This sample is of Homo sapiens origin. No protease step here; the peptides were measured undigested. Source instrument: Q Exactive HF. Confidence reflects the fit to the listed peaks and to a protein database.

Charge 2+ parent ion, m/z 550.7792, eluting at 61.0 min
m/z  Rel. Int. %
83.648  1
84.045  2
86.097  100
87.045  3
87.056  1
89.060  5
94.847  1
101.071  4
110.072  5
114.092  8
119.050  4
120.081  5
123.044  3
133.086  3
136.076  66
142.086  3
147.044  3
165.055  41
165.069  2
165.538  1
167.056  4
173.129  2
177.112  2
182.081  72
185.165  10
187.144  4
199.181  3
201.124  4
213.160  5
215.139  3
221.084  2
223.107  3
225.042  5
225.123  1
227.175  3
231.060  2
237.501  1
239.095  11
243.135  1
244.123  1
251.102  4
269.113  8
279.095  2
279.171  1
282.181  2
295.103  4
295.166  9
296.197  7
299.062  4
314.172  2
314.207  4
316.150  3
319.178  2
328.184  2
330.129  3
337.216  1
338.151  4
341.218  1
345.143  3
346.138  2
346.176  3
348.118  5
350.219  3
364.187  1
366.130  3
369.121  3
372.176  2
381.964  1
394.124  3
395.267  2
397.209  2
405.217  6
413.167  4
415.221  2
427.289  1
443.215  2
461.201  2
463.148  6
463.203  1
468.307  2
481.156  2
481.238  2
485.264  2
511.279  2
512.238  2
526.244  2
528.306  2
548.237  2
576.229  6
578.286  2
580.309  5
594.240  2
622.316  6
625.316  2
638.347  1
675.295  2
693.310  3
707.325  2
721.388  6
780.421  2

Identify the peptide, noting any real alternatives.
- LVDDYSLLY | confident, 98%

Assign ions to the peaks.
mz,ion
182.081,y1
295.166,y2
213.160,b2
328.184,b3
443.215,b4
693.310,b6
675.295,b6-H2O
185.165,a2
415.221,a4
173.129,int. SL-CO
199.181,int. LL-CO
201.124,int. SL
223.107,int. YS-CO
227.175,int. LL
231.060,int. DD
251.102,int. YS
296.197,int. SLL-H2O
314.207,int. SLL
330.129,int. VDD
346.176,int. YSL-H2O
348.118,int. DYS-H2O
364.187,int. YSL
366.130,int. DYS
394.124,int. DDY
481.156,int. DDYS
86.097,imm(L/I)
136.076,imm(Y)

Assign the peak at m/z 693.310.
Identity of m/z 693.310: b6 - the first 6 residues (LVDDYS), charge 1+.

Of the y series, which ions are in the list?
y1 and y2.